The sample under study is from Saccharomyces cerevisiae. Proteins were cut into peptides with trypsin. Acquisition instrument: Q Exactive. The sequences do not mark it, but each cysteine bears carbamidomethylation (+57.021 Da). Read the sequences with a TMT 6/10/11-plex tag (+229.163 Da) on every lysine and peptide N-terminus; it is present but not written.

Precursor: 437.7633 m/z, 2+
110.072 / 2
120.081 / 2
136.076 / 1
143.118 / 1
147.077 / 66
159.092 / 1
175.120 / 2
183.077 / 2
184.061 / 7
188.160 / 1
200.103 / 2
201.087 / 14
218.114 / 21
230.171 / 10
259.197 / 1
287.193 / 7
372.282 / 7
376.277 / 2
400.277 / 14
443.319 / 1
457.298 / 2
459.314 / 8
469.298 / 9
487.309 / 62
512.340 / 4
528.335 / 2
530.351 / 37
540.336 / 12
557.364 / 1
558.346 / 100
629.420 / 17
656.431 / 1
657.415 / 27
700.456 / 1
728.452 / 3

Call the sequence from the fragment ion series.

For precursor m/z 437.7633 and charge 2+: neutral mass 873.512 Da.

Stepping through the b ions from the N-terminus, beginning from a proton (1.007):
b1 287.193: +286.186 = G with the terminal +229.16
b2 400.277: +113.084 = L/I
b3 487.309: +87.032 = S
b4 558.346: +71.037 = A
b5 657.415: +99.069 = V
b6 728.452: +71.037 = A
How far from the last b ion to MH+ minus water? 128.06 = Q

GLSAVAQ, calculated mass 873.512 Da, is the peptide that was matched. The mass differences alone cannot distinguish L from I.

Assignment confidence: 99%
Ion assignments: {"y1+": 147.08, "y2-H2O+": 200.10, "y2-NH3+": 201.09, "y2+": 218.11, "intact tag": 230.17, "a1+": 259.20, "b1+": 287.19, "a2+": 372.28, "b2+": 400.28, "a3+": 459.31, "b3-H2O+": 469.30, "b3+": 487.31, "a4+": 530.35, "b4-H2O+": 540.34, "b4+": 558.35, "a5+": 629.42, "b5+": 657.42, "a6+": 700.46, "b6+": 728.45}